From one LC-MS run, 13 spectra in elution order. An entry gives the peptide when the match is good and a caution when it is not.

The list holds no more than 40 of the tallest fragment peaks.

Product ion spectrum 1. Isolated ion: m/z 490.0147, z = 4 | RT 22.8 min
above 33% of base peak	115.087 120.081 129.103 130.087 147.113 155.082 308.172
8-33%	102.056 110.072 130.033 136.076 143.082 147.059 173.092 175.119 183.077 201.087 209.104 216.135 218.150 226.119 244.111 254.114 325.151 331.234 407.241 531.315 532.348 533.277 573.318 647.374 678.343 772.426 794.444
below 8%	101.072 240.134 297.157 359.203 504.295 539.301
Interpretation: EAAAATQKRQELEAELAK
Certainty: 90%
Chemical formula: C82H141N25O30
Calculated mass: 1956.0276 Da
Bond coverage: 6 of 17
Peak annotations:
101.07,Q immonium
102.06,a1
129.10,y1-H2O
130.09,y1-NH3
147.11,y1
173.09,a2
183.08,b2-H2O
201.09,b2
218.15,y2
254.11,b3-H2O
325.15,b4-H2O
331.23,y3
531.32,y5
772.43,y13(2+)

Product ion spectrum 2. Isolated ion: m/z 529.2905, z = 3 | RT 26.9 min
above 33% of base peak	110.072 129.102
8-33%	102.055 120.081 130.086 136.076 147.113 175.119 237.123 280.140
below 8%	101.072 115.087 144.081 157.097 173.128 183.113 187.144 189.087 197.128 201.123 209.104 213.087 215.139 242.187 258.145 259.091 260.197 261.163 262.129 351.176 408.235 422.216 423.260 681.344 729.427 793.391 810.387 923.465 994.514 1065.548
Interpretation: LKAAHAALEEEYLK
Certainty: 99%
Chemical formula: C72H116N18O22
Calculated mass: 1584.8512 Da
Bond coverage: 9 of 13
Peak annotations:
102.06,E immonium
110.07,H immonium
129.10,y1-H2O
130.09,y1-NH3
136.08,Y immonium
147.11,y1
242.19,b2
260.20,y2
261.16,b5(2+)
280.14,int. AAH
351.18,int. AAHA
408.24,int. KAAH
423.26,y3
681.34,y5
810.39,y6
923.47,y7
994.51,y8
1065.55,y9

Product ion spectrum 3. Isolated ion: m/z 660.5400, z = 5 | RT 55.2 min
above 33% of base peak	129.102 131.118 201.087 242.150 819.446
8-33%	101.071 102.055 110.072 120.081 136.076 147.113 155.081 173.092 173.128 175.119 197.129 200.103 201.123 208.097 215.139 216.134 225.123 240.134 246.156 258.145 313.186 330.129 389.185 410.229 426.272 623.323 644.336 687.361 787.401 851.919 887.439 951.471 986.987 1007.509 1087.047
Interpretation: LQAEEVAQQKSLAQAEAEKQKEEAEREAR via the M+1 peak
Certainty: 90%
Chemical formula: C136H229N43O52
Calculated mass: 3296.6597 Da
Bond coverage: 11 of 28
Peak annotations:
101.07,Q immonium
102.06,E immonium
175.12,y1
225.12,b2-NH3
242.15,b2
246.16,y2
313.19,b3
330.13,int. AEE
687.36,y11(2+)
787.40,y13(2+)
851.92,y14(2+)
887.44,y15(2+)
951.47,y16(2+)
986.99,y17(2+)
1087.05,y19(2+)

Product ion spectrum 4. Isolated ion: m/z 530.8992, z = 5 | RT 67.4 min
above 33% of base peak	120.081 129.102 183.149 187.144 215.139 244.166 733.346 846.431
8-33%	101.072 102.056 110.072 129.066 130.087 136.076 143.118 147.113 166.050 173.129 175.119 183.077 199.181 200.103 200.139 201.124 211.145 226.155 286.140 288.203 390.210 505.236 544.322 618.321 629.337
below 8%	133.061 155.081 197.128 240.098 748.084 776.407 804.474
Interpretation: AQPLSLEELLAKKKAEEEAEAKPK
Certainty: 60%
Peak annotations:
101.07,Q immonium
102.06,E immonium
129.10,y1-H2O
130.09,y1-NH3
147.11,y1
183.08,b2-NH3
200.10,b2
226.16,y2-H2O
244.17,y2

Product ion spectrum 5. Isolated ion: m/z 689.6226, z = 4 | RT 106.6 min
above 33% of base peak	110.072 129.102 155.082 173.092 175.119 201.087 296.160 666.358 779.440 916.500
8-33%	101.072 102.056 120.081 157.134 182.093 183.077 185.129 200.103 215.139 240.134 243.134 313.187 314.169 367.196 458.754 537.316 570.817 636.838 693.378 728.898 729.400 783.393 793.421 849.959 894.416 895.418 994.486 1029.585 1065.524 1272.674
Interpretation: EALEKTEKQLEAIDQLHLEYAKR
Certainty: 99%
Chemical formula: C121H199N33O40
Calculated mass: 2754.4552 Da
Bond coverage: 13 of 22
Peak annotations:
101.07,Q immonium
102.06,a1
110.07,H immonium
157.13,int. AL-CO
173.09,a2
175.12,y1
183.08,b2-H2O
185.13,int. AL
201.09,b2
215.14,int. LE-CO
243.13,int. LE
296.16,b3-H2O
314.17,b3
458.75,y7(2+)
537.32,y4
570.82,y9-NH3(2+)
636.84,y10(2+)
666.36,y5
693.38,y11(2+)
728.90,y12(2+)
729.40,y12(2+) isotope
779.44,y6
783.39,b7-H2O
793.42,y13(2+)
849.96,y14(2+)
916.50,y7
1029.59,y8
1272.67,y10

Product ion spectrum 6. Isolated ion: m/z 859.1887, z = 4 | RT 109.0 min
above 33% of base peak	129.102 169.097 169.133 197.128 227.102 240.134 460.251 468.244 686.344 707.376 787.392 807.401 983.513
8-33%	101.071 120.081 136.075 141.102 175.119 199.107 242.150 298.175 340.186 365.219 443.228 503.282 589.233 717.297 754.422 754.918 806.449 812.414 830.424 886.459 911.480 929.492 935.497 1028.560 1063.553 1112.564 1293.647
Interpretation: SSVKTPETVVPAAPELQPSTSTDQPVTPEPTSR
Certainty: 90%
Chemical formula: C147H241N39O55
Calculated mass: 3432.7260 Da
Bond coverage: 10 of 32
Peak annotations:
101.07,Q immonium
175.12,y1
240.13,int. PAA
298.18,int. PVT
340.19,int. PEL
443.23,y4-NH3
460.25,y4
468.24,int. PELQ
503.28,b5
686.34,y6
787.39,y7
812.41,b8-H2O
830.42,b8
886.46,y8
911.48,b9-H2O
929.49,b9
983.51,y9
1028.56,b10
1293.65,y25-H2O(2+)

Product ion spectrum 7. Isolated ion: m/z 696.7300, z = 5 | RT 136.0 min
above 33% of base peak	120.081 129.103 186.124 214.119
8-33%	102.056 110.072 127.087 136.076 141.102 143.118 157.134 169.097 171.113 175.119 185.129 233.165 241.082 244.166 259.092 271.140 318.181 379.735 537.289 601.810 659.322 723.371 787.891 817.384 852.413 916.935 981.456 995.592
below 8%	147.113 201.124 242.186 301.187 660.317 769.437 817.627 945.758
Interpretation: NVGIFLKNEDEEEEEEEKDEAEDLLGRGSR via the M+1 peak
Certainty: 90%
Chemical formula: C144H228N40O60
Calculated mass: 3477.6019 Da
Bond coverage: 13 of 29
Peak annotations:
102.06,E immonium
120.08,F immonium
143.12,int. GI-CO
171.11,int. GI
175.12,y1
186.12,a2
214.12,b2
241.08,int. EE-H2O
242.19,int. LK
259.09,int. EE
271.14,b3
318.18,int. GIF
379.74,y7(2+)
537.29,y10(2+)
601.81,y11(2+)
659.32,y12(2+)
723.37,y13(2+)
787.89,y14(2+)
852.41,y15(2+)
916.94,y16(2+)
945.76,y24(3+)
981.46,y17(2+)

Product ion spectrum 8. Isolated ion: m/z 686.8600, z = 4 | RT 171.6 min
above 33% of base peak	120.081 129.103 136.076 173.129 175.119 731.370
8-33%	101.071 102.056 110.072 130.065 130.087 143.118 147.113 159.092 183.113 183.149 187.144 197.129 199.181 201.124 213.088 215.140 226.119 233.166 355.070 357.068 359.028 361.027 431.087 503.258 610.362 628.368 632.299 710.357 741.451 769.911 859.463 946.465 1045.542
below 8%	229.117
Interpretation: KGDILTLLNSTNKDWWKVEVNDR
Certainty: 90%
Chemical formula: C122H194N34O38
Calculated mass: 2743.4293 Da
Bond coverage: 8 of 22
Peak annotations:
102.06,E immonium
159.09,W immonium
175.12,y1
503.26,y4
610.36,b6-H2O
628.37,b6
632.30,y5
731.37,y6
741.45,b7
859.46,y7
1045.54,y8

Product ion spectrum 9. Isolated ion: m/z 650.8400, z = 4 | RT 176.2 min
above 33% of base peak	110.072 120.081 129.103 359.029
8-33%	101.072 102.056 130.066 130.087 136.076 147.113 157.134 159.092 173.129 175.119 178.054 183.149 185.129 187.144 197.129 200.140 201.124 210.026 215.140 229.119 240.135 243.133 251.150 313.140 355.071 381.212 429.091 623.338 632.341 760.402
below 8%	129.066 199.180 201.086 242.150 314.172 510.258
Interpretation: EALEKTEKQ(+0.98)LEAIDQLHLEYAK
Certainty: 45%
Close rivals: EALEKTEKQLEAIDQ(+0.98)LHLEYAK - 40%; EALEKTEKQLEAIDQLHLEYAK via the M+1 peak - 5%
Peak annotations for the first candidate:
101.07,Q immonium
102.06,a1
110.07,H immonium
129.10,y1-H2O
130.09,y1-NH3
136.08,Y immonium
147.11,y1
200.14,y2-H2O
201.09,b2
201.12,y2-NH3
314.17,b3
381.21,y3
510.26,y4
623.34,y5
760.40,y6

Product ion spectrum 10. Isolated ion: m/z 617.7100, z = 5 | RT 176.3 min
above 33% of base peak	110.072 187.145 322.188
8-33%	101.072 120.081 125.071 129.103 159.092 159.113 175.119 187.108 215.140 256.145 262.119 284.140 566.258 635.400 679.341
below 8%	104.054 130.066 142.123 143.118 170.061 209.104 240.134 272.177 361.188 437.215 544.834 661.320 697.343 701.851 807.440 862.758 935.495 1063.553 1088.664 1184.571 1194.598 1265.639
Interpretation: TIPWLENRVPENTMHAMQQKLEDFR via the M+1 peak
Certainty: 85%
Chemical formula: C135H211N39O40S2
Calculated mass: 3082.5117 Da
Bond coverage: 13 of 24
Peak annotations:
101.07,Q immonium
104.05,M immonium
110.07,H immonium
120.08,F immonium
159.09,W immonium
175.12,y1
187.15,a2
209.10,int. HA
215.14,b2
256.15,int. PW-CO
284.14,int. PW
322.19,y2
437.22,y3
566.26,y4
679.34,y5
701.85,y11(2+)
807.44,y6
862.76,y21(3+)
935.50,y7
1063.55,y8
1194.60,y9
1265.64,y10

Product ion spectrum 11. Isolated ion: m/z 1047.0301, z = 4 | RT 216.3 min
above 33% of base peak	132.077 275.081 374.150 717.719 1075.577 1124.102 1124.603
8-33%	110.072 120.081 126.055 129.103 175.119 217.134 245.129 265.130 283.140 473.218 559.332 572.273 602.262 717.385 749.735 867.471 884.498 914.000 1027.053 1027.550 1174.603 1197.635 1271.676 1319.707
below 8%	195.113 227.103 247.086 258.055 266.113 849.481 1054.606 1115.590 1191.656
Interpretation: NC(+57.02)VVELNFGQKEEPFFPPPEEFVFIHAVPVEERVR
Certainty: 90%
Chemical formula: C194H286N48O54S
Calculated mass: 4184.0830 Da
Bond coverage: 16 of 34
Peak annotations:
110.07,H immonium
120.08,F immonium
175.12,y1
195.11,int. PP
217.13,int. PF-CO
227.10,int. EP
245.13,int. PF
247.09,a2
258.06,b2-NH3
275.08,b2
374.15,b3
473.22,b4
559.33,y4
602.26,b5
717.39,y18(3+)
717.72,y18(3+) isotope
749.74,y19(3+)
849.48,y14(2+)
867.47,y7-NH3
884.50,y7
914.00,y15(2+)
1027.05,y17(2+)
1027.55,y17(2+) isotope
1054.61,y9
1075.58,y18(2+)
1115.59,y19-NH3(2+)
1124.10,y19(2+)
1124.60,y19(2+) isotope
1191.66,y10
1197.64,y20(2+)
1319.71,y22(2+)

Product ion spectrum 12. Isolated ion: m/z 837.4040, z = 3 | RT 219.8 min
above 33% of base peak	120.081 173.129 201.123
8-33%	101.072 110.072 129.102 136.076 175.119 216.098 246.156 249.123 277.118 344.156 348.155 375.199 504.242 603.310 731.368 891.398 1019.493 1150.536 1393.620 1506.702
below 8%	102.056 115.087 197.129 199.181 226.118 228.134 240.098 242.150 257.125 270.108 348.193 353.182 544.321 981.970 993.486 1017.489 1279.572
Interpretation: SLFEASQQLLNEMKC(+57.02)QVEEAR
Certainty: 99%
Chemical formula: C105H172N30O37S2
Calculated mass: 2509.1941 Da
Bond coverage: 16 of 20
Peak annotations:
101.07,Q immonium
102.06,E immonium
120.08,F immonium
173.13,a2
175.12,y1
201.12,b2
216.10,int. SQ
228.13,int. LN
242.15,int. QL
246.16,y2
249.12,int. FE-CO
257.13,int. QQ
277.12,int. FE
344.16,int. SQQ
348.16,int. FEA
348.19,b3
375.20,y3
504.24,y4
603.31,y5
731.37,y6
891.40,y7
981.97,y16(2+)
1017.49,y17(2+)
1019.49,y8
1150.54,y9
1279.57,y10
1393.62,y11
1506.70,y12

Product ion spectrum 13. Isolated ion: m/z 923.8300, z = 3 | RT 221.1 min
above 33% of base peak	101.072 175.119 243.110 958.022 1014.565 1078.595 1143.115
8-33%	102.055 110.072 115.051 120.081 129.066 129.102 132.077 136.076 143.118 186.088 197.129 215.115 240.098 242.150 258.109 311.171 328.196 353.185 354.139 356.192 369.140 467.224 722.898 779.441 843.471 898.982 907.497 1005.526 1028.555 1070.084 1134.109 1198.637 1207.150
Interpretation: GGQLQEQLTQQLSQALSSAVAGRLER via the M+1 peak
Certainty: 90%
Chemical formula: C115H198N38O41
Calculated mass: 2767.4577 Da
Bond coverage: 12 of 25
Peak annotations:
101.07,Q immonium
102.06,E immonium
115.05,b2
129.07,int. AG
175.12,y1
186.09,int. GQ
215.12,a3
240.10,int. QE-H2O
242.15,int. QL
243.11,b3
258.11,int. QE
328.20,a4
356.19,b4
467.22,b5-NH3
722.90,y14(2+)
779.44,y15(2+)
843.47,y16(2+)
898.98,y17-NH3(2+)
907.50,y17(2+)
958.02,y18(2+)
1014.57,y19(2+)
1028.56,y10-NH3
1070.08,y20-NH3(2+)
1078.60,y20(2+)
1134.11,y21-H2O(2+)
1143.12,y21(2+)
1198.64,y22-NH3(2+)
1207.15,y22(2+)

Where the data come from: Sample source (organism): Homo sapiens. The study maps proteome changes in primary human peripheral blood mononuclear cells upon inflammatory stimulation and the counter-regulation by dexamethasone. This dataset holds the nuclear protein fraction of inflammation-stimulated cells from three donors, each split into four parts measured in duplicate. Sample conditions: material: peripheral blood mononuclear cells; treatment: inflammatory stimulation; extract: nuclear proteins; method: Q Exactive LC-MS/MS. Proteins were proteolysed with trypsin. Frag. method: HCD.